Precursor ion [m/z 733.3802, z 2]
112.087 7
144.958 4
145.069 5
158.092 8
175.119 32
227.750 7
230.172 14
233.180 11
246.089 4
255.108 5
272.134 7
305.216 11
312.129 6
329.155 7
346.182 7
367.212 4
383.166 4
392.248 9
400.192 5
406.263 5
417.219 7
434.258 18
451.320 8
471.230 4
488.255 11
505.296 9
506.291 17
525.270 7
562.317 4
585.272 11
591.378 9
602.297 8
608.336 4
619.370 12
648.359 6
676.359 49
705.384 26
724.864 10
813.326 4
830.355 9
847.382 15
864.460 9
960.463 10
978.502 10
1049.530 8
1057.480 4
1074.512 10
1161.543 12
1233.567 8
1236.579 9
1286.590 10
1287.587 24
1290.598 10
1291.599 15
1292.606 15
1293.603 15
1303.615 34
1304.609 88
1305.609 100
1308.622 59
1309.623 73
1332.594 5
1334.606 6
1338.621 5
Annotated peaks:
  175.119 y(1) +R
  346.182 y(3) +GN
  417.219 y(4) +A
  488.255 y(5) +A
  602.297 y(6) +N
  847.382 y(8) +NM
  960.463 y(9) +L
  1074.512 y(10) +N
  392.248 b(1) +(tmtpro)-S
  506.291 b(2) +N
  619.370 b(3) +L
  864.460 b(5) +NM
  978.502 b(6) +N
  1049.530 b(7) +A
  158.092 y(1)-17
  272.134 y(2)-17
  329.155 y(3)-17
  400.192 y(4)-17
  471.230 y(5)-17
  585.272 y(6)-17
  830.355 y(8)-17
  1057.480 y(10)-17
  591.378 a(3)
  724.864 prec-17^2
  112.087 imm R-17
  305.216 whole tag
ID: (tmtpro)-SNLNMNAAGNR, probability 99%
Chemical formula: C52[13C]7H101N19[15N]2O20S; Monoisotopic mass: 1464.7428 Da; Precursor mass error: +2.1 ppm; Intensity explained: 27%; Cleavages seen: 8 of 10; Source protein: Tudor domain-containing protein 3 (TDRD3, Q9H7E2); Protein positions: 159-169; Species: Homo sapiens; Measured neutral mass: 1464.746 Da

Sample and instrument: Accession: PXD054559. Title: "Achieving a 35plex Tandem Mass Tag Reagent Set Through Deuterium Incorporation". Sample species: Homo sapiens. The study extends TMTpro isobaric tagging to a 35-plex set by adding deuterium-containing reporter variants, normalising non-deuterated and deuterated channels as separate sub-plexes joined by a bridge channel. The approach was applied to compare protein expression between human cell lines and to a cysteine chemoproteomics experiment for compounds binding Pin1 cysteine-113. Experimental condition: material: cells. The digestion used trypsin. Peptides were fragmented with HCD.